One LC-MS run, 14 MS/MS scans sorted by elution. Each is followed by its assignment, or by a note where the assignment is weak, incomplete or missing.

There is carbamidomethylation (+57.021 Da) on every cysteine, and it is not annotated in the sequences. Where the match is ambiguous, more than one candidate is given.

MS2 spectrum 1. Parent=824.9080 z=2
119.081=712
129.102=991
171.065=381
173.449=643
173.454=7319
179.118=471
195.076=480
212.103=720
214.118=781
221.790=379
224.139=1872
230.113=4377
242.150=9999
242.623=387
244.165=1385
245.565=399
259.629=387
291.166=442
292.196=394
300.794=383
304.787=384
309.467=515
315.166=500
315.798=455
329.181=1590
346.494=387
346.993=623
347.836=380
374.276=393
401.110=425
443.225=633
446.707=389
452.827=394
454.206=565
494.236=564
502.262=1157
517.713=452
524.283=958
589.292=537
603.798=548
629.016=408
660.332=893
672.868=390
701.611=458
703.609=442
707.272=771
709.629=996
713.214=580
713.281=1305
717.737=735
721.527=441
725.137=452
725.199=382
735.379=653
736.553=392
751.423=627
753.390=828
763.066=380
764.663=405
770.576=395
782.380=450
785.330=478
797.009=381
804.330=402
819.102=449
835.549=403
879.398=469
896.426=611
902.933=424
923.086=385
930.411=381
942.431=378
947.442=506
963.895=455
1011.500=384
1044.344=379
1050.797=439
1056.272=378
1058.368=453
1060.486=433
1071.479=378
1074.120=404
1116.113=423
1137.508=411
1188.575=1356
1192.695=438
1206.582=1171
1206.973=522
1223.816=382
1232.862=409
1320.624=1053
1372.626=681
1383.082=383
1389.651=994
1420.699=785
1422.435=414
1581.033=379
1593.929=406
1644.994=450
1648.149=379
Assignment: unidentified

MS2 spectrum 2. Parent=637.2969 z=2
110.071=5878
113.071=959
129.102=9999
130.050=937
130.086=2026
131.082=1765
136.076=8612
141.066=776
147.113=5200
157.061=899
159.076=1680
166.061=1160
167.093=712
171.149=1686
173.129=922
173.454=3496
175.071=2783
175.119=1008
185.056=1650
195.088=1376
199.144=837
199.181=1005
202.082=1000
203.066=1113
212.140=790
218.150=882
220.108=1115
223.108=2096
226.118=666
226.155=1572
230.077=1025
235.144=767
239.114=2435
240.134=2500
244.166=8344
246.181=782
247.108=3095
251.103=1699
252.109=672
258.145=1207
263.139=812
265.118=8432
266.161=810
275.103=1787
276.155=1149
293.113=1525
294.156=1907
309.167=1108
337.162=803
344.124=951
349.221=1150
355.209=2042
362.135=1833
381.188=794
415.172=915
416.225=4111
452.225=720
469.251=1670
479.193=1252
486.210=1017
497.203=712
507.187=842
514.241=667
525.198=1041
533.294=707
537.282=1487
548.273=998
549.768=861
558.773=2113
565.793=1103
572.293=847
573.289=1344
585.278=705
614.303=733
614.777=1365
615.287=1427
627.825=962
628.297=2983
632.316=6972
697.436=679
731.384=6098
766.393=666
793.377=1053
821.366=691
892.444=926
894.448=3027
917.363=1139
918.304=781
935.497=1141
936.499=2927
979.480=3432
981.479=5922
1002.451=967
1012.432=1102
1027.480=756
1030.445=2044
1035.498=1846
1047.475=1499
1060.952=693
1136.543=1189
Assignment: EYSYIYNHGK, likely
Fragment ions:
| m/z | ion |
|---|---|
| 129.102 | y1-H2O |
| 136.076 | imm Y |
| 265.118 | a2 |
| 731.384 | y6 |
| 981.479 | y8 |
| 110.071 | imm H |
| 147.113 | y1 |
| 894.448 | y7 |
| 628.297 | prec-H2O^2+ |
| 130.086 | y1-NH3 |
| 362.135 | b3-H2O |
| 275.103 | b2-H2O |
| 293.113 | b2 |
| 525.198 | b4-H2O |
| 415.172 | int YNH |

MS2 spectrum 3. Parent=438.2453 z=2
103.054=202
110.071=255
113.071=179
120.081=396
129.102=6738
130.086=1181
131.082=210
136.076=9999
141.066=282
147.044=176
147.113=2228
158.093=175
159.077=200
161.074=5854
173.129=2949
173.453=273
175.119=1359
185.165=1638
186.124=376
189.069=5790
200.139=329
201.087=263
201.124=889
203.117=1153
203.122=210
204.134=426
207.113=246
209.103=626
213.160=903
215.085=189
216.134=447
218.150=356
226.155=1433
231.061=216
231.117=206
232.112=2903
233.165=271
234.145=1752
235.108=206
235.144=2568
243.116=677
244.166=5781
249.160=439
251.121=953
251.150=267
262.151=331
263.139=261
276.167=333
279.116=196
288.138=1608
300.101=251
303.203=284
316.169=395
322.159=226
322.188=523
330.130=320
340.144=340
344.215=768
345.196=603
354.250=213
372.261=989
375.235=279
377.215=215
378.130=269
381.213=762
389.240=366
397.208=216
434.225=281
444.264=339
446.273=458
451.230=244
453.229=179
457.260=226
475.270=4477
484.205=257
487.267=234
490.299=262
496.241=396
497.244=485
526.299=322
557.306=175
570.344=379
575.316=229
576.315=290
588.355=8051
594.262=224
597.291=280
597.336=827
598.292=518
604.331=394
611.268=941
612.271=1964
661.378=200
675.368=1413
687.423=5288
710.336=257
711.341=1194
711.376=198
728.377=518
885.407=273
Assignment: SIAGLSEAK, likely
Fragment ions:
| m/z | ion |
|---|---|
| 129.102 | y1-H2O |
| 244.166 | a3 |
| 173.129 | a2 |
| 147.113 | y1 |
| 675.368 | y7 |
| 130.086 | y1-NH3 |
| 201.124 | b2 |
| 209.103 | y4-NH3^2+ |
| 604.331 | y6 |
| 218.150 | y2 |
| 200.139 | y2-H2O |
| 434.225 | y4 |

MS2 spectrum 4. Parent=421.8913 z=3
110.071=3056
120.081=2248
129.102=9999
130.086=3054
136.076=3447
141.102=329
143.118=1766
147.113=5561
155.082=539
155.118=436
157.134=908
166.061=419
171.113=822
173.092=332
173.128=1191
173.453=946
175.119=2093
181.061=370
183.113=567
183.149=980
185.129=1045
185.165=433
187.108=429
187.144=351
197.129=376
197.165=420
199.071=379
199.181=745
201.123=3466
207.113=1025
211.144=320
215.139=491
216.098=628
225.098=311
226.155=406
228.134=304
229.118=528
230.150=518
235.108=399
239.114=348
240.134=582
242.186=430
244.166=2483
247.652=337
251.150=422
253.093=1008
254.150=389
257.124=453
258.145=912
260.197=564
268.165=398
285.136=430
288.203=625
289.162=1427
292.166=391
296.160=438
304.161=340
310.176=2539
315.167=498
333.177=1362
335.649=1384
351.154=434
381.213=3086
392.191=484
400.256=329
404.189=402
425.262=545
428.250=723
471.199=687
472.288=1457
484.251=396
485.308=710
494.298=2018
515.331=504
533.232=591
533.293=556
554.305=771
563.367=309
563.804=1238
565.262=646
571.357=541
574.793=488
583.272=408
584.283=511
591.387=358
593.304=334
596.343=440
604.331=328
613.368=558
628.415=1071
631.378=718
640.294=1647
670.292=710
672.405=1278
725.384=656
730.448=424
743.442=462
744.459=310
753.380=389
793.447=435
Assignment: no reliable match

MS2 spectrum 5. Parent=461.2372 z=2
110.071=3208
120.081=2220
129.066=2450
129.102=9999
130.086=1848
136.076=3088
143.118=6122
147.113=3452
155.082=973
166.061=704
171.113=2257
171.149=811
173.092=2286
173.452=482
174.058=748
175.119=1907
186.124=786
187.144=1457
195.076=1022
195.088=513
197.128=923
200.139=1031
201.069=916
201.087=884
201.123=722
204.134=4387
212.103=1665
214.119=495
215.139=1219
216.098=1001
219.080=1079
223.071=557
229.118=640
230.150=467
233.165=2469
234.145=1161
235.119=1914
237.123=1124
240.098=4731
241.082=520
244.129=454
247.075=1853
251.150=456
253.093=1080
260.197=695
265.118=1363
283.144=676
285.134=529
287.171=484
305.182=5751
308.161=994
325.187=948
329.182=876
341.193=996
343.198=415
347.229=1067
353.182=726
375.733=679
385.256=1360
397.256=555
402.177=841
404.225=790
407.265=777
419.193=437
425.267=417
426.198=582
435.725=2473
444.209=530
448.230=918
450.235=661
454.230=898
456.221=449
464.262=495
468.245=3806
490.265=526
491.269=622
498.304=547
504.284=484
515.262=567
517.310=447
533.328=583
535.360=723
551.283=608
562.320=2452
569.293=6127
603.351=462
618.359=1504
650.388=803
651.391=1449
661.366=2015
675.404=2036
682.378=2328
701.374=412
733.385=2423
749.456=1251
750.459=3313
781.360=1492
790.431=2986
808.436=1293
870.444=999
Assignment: [-17.0265]-QQITYTGK, confident
Chemical formula: C41H64N10O14 | Theoretical neutral mass: 920.4603 Da | Error: -0.5 ppm | Bond coverage: 6 of 7 | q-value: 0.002
Fragment ions:
| m/z | ion |
|---|---|
| 129.102 | y1-H2O |
| 569.293 | y5 |
| 305.182 | y3 |
| 240.098 | b2 |
| 204.134 | y2 |
| 468.245 | y4 |
| 147.113 | y1 |
| 136.076 | imm Y |
| 682.378 | y6 |
| 130.086 | y1-NH3 |
| 212.103 | a2 |
| 325.187 | a3 |
| 454.230 | b4 |
| 186.124 | y2-H2O |
| 353.182 | b3 |
| 450.235 | y4-H2O |
| 551.283 | y5-H2O |
| 223.071 | b2-NH3 |
| 287.171 | y3-H2O |
| 343.198 | int QIT |
Further peaks fit a co-eluting peptide: AEYFHDTLTQR [z=3] - y1 175.119, b2 201.087, y3 404.225, y4 517.310, y5 618.359, y6 733.385, y7 870.444

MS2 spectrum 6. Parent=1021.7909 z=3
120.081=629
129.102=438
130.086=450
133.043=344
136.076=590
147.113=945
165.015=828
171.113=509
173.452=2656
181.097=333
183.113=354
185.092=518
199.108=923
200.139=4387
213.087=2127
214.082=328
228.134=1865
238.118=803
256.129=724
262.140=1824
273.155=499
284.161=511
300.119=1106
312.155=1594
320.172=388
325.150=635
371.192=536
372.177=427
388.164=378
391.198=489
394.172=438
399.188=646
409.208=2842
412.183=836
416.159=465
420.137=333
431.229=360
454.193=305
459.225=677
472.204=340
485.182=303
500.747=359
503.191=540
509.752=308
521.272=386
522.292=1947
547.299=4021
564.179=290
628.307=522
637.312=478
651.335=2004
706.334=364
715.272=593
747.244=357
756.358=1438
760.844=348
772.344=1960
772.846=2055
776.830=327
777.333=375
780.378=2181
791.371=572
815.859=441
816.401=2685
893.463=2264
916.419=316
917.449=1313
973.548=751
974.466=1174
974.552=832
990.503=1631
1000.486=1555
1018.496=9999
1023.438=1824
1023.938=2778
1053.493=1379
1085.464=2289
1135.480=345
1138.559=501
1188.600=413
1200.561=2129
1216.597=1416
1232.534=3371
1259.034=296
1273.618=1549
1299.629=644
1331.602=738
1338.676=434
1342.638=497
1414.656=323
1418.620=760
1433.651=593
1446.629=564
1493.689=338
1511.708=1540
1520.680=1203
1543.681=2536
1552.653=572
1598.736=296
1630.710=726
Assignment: no confident match

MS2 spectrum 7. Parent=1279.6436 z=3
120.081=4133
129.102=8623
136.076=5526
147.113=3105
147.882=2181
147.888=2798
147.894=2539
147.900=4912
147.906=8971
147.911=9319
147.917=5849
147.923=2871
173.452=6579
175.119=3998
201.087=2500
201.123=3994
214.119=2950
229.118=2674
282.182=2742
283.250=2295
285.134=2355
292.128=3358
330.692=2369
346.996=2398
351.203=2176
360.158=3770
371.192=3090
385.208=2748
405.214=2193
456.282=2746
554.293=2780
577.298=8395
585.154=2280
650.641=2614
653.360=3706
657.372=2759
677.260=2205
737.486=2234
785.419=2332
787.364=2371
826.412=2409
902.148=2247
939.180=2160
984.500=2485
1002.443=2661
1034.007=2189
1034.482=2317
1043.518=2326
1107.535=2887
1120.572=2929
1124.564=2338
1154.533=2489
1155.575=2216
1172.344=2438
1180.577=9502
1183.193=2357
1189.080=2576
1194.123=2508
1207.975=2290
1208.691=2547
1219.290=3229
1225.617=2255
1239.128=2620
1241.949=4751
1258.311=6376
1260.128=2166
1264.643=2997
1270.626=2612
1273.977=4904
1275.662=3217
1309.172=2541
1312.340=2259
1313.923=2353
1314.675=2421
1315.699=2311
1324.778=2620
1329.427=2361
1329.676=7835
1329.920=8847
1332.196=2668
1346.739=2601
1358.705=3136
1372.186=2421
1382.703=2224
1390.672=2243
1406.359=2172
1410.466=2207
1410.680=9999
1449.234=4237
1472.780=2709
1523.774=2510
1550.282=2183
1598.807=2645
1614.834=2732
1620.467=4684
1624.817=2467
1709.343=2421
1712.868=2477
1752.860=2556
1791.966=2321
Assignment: unknown

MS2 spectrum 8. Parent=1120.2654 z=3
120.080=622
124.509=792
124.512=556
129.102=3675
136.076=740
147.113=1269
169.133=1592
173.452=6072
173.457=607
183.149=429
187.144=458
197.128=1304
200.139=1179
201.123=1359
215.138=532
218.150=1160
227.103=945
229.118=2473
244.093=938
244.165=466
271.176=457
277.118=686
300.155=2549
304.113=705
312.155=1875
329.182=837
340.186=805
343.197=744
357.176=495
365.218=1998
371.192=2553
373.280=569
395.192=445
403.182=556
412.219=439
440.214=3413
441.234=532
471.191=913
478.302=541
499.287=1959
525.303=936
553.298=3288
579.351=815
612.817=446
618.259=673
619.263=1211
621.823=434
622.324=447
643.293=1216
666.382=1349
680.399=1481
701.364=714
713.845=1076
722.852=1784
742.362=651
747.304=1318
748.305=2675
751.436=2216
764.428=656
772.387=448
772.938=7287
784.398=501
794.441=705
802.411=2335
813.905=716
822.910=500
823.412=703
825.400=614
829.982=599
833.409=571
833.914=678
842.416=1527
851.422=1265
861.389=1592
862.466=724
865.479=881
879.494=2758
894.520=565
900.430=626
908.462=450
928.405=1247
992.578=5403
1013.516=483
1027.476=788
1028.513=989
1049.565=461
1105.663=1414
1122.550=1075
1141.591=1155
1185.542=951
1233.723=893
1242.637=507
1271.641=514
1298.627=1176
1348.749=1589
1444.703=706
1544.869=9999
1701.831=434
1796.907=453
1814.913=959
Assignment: not identified

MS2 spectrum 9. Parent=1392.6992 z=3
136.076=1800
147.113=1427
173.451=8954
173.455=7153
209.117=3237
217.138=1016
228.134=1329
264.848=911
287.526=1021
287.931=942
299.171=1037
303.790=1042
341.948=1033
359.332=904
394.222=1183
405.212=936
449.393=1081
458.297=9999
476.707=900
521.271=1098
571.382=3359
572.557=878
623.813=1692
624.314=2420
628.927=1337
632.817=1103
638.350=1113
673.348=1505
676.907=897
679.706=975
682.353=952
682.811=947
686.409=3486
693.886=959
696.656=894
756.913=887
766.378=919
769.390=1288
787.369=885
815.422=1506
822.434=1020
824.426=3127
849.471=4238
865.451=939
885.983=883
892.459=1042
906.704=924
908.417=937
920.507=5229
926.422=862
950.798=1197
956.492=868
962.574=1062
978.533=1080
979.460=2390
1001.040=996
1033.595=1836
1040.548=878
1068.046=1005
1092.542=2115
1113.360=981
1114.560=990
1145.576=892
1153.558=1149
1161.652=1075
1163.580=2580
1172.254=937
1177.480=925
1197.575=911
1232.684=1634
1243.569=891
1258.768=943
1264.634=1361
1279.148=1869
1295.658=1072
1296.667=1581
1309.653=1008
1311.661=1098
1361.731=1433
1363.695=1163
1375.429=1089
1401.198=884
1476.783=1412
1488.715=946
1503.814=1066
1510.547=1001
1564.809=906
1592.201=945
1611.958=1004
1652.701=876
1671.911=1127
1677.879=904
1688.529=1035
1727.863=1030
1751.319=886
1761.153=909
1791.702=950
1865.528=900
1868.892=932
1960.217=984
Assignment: unassigned

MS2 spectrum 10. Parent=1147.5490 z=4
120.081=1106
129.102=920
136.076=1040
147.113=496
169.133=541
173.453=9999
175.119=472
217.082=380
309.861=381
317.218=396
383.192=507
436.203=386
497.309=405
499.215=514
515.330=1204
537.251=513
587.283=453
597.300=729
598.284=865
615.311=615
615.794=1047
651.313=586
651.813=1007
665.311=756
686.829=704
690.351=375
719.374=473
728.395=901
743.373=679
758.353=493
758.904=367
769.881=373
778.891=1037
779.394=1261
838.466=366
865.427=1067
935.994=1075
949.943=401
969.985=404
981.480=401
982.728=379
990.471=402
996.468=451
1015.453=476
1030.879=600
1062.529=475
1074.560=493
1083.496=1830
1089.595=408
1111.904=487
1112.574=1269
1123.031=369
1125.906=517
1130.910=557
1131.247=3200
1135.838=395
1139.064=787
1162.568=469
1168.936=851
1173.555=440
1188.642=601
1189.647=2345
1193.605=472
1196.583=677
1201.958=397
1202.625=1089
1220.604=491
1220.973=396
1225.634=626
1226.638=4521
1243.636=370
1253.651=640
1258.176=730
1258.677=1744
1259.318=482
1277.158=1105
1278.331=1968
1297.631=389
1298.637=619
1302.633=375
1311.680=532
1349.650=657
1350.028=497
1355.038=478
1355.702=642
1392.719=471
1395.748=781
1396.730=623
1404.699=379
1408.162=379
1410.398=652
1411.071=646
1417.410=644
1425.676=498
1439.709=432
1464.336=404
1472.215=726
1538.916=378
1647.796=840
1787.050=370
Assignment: unassigned

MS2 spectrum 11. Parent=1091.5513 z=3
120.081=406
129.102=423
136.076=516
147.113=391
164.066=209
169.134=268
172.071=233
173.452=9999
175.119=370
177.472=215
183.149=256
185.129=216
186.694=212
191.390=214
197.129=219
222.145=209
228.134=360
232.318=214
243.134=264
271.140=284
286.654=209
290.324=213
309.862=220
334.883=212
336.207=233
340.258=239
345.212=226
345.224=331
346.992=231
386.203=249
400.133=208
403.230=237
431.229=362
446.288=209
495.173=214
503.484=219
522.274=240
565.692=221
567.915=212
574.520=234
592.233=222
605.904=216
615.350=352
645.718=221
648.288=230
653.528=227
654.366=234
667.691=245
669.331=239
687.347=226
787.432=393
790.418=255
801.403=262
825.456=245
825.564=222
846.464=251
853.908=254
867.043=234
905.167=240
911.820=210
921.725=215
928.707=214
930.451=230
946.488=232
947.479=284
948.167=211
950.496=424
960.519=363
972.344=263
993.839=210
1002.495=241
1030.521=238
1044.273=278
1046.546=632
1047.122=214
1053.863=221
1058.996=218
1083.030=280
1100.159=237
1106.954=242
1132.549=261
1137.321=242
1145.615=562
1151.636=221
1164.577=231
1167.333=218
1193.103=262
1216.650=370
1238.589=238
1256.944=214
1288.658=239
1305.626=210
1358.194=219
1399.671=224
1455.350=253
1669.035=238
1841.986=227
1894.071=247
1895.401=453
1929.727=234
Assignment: unknown

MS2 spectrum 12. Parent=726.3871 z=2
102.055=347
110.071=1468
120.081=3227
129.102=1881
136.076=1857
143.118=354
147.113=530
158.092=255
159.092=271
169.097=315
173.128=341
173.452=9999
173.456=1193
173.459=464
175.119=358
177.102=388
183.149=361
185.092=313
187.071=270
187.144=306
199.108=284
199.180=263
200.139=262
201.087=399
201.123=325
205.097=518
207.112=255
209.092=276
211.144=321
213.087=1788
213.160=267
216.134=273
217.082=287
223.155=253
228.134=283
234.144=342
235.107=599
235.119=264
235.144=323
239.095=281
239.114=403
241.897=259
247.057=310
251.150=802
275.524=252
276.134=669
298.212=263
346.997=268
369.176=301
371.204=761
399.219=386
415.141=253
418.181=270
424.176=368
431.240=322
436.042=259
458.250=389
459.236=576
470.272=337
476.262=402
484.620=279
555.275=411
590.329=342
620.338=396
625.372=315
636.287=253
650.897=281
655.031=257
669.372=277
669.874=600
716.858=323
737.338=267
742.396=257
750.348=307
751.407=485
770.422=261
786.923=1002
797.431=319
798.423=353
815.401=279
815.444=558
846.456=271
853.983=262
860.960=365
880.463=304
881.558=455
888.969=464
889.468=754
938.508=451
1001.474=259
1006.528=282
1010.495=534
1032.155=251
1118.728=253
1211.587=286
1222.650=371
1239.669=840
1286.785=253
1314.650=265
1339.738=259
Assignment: not identified

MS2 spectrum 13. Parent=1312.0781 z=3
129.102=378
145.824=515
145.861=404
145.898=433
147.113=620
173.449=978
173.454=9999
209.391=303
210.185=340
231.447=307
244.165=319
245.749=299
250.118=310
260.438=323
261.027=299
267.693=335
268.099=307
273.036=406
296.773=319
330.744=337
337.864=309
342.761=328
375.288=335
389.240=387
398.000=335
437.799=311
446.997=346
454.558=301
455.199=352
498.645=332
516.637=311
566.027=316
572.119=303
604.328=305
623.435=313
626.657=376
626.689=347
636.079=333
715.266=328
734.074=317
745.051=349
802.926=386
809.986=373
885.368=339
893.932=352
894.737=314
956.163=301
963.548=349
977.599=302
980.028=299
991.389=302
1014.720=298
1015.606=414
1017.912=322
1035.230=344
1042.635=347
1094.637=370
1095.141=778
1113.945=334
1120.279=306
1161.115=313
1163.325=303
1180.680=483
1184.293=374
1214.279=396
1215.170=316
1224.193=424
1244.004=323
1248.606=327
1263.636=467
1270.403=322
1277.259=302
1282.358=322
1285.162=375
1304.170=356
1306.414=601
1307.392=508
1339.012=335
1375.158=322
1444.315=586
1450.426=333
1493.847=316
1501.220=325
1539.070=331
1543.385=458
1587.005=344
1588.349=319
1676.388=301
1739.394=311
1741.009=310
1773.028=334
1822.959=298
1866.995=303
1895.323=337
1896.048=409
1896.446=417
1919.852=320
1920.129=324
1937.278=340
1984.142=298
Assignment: no peptide assigned

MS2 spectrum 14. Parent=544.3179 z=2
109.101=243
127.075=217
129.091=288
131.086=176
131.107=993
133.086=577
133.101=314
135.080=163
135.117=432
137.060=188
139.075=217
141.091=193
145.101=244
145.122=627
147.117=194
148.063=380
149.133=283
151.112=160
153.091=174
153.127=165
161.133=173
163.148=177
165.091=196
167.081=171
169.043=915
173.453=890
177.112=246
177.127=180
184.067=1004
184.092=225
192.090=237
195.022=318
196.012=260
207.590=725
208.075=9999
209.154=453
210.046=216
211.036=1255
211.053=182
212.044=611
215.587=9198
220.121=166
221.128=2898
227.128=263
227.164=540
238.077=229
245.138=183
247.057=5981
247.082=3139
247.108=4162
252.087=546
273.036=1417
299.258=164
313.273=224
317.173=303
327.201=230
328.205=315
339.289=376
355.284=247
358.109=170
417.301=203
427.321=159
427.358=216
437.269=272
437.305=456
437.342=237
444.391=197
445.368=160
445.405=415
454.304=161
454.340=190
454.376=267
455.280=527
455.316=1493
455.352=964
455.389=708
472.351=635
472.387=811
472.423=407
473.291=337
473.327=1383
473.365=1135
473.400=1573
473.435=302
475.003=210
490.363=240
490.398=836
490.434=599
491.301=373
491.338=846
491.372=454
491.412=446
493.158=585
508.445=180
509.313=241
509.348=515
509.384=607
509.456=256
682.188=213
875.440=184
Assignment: unidentified

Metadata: Species in the dataset: Sulfurospirillum multivorans and Sulfurospirillum cavolei NBRC 109482. Recorded for this sample: material: cells; extract: crude extract, short SDS gel cleanup. Enzymatic digestion was performed using trypsin. Acquired on Orbitrap Fusion with HCD.